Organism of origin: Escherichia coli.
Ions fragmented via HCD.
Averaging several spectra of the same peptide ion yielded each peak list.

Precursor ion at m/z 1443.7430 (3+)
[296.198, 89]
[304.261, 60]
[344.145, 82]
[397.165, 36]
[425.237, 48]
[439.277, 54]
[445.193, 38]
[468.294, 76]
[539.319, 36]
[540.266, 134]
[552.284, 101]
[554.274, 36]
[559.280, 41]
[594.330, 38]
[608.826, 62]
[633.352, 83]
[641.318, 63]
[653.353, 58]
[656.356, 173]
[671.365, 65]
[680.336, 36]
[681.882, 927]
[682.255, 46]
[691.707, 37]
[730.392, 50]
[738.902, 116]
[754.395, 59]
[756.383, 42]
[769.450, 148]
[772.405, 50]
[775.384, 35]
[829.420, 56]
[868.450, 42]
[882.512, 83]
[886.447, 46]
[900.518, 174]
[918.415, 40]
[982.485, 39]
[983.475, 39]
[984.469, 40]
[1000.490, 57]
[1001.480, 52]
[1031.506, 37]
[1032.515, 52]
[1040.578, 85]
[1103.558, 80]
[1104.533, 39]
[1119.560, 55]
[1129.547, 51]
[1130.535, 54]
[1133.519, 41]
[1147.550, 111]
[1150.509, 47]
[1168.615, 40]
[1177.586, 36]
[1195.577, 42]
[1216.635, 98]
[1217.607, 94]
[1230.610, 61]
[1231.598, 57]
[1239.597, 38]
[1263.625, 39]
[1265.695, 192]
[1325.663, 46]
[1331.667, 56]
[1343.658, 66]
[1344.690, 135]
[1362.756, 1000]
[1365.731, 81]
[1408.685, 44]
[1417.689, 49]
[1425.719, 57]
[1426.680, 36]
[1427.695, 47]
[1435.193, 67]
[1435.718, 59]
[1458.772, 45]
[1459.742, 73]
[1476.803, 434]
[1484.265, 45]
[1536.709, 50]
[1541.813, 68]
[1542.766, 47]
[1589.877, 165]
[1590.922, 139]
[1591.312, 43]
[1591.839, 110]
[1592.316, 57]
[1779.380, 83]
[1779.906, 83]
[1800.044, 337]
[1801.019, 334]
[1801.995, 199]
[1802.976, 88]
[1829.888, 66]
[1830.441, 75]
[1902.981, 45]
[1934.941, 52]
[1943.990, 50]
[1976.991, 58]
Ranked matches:
- LTVEDLTGGNFTITN(deam)GGVFGSLM(ox)STPIINPPQSAILGMHAIK - 0.90
Elemental formula: C192H310N48O61S2
Monoisotopic mass: 4328.2072 Da
Source protein: Dihydrolipoyllysine-residue succinyltransferase component of 2-oxoglutarate dehydrogenase complex (sucB, P0AFG6)
Protein positions: 311-352
Organism: Escherichia coli
Interpreted peaks:
y4+: 468.294
y6+ +GM: 656.356
y7+ +L: 769.450
y8+ +I: 882.512
y10+ +SA: 1040.578
y11+ +Q: 1168.615
y12+ +P: 1265.695
y12++: 633.352
y13+ +P: 1362.756
y13++: 681.882
y14+ +N: 1476.803
y14++: 738.902
y15+ +I: 1589.877
y17+ +PI: 1800.044
y17++: 900.518
y31++: 1591.839
y35++: 1779.380
y36++ +T: 1829.888
y38++ +DL: 1943.990
b6+: 671.365
b7+ +T: 772.405
b8+ +G: 829.420
b9+ +G: 886.447
b10+ +N: 1000.490
b11+ +F: 1147.550
y14-H2O+: 1458.772
y14-NH3+: 1459.742
y14-NH3++: 730.392
y28-NH3++: 1425.719
y38-H2O++: 1934.941
b3-H2O+: 296.198
b4-H2O+: 425.237
b5-H2O+: 540.266
b6-H2O+: 653.353
b7-H2O+: 754.395
b9-H2O+: 868.450
b10-H2O+: 982.485
b10-NH3+: 983.475
b11-H2O+: 1129.547
b11-NH3+: 1130.535
b12-H2O+: 1230.610
b12-NH3+: 1231.598
b13-H2O+: 1343.658
b13-NH3+: 1344.690
b20-H2O+: 1976.991
a11+: 1119.560
int(VED): 344.145
int(GMHA): 397.165
int(TVED): 445.193
int(PPQSAI): 594.330
b10-NH3+ isotope: 984.469
b10+ isotope: 1001.480
y31++ isotope: 1592.316
y35++ isotope: 1779.906
y17+ isotope: 1801.019
y17+ 2nd isotope: 1801.995
y17+ 3rd isotope: 1802.976